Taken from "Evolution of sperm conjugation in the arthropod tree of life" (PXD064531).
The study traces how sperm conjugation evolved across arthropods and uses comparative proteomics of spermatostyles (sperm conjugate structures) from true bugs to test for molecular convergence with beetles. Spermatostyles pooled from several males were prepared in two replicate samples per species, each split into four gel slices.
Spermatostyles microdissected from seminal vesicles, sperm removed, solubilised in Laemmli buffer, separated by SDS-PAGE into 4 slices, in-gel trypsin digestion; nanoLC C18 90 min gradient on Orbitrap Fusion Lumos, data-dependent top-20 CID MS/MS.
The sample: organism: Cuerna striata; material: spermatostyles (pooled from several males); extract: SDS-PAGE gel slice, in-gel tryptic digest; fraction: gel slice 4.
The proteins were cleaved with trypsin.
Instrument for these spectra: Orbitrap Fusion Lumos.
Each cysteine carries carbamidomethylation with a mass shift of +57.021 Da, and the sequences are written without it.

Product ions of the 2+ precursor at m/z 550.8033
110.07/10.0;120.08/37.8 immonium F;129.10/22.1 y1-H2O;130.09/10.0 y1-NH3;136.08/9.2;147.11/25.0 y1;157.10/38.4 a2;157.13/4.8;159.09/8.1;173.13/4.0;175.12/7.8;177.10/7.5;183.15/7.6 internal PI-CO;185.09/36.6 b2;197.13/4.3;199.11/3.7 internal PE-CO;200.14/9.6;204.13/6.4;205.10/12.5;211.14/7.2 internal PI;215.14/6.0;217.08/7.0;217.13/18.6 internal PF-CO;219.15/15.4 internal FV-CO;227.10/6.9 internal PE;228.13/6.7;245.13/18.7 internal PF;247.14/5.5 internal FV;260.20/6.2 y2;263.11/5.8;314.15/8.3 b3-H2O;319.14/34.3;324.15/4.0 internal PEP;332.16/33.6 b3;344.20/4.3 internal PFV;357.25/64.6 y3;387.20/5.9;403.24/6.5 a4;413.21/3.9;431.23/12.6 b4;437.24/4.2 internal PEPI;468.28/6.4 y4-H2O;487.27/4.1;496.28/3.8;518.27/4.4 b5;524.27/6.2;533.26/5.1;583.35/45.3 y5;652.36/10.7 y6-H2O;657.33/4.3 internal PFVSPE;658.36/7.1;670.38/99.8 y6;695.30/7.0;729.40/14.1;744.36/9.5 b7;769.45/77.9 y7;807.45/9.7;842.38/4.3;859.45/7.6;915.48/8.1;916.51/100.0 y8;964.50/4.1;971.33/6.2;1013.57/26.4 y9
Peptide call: SPFVSPEPIK (0.99)
Calculated monoisotopic mass: 1099.5914 Da; Precursor mass error: +0.6 ppm; Explained intensity: 76%; From protein: cAMP-dependent protein kinase (g.8834, A0A1B6GL38); Neutral mass: 1099.592 Da